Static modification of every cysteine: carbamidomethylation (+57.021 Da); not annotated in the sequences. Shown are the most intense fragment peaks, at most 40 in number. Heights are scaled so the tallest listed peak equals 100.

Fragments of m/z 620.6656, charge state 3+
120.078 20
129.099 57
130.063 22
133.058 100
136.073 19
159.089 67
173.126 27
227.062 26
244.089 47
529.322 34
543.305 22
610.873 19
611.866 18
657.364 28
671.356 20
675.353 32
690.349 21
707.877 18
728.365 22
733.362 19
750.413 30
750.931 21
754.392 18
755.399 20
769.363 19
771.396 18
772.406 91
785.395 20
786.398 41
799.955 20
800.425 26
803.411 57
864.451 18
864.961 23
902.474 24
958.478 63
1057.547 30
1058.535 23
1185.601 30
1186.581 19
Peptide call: KVTSIQDWVQKTIAEN, probability 0.90
Chemical formula: C82H134N22O27
Calculated monoisotopic mass: 1858.9789 Da
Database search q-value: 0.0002
Taxon: Homo sapiens
Order taken from the database: K1-I5, Q6-D7, K11-T12, I13-E15
Assigned peaks:
ion	m/z
y1	133.06
Imm-W	159.09
y2-H2O	244.09
b5	529.32
y6	675.35
b12^2	707.88
b7-H2O	754.39
b7	772.41
y7-H2O	785.40
y7	803.41
b15^2	864.45
b15^2 isotope	864.96
y8	902.47
b8	958.48
b9	1057.55
b10	1185.60

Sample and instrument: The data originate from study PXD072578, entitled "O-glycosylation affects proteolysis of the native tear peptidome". Taxon: Homo sapiens. Recorded for this sample: material: tear fluid; extract: endogenous peptides (10 kDa filtrate). No protease step here; the peptides were measured undigested. Measured on Orbitrap Eclipse (HCD).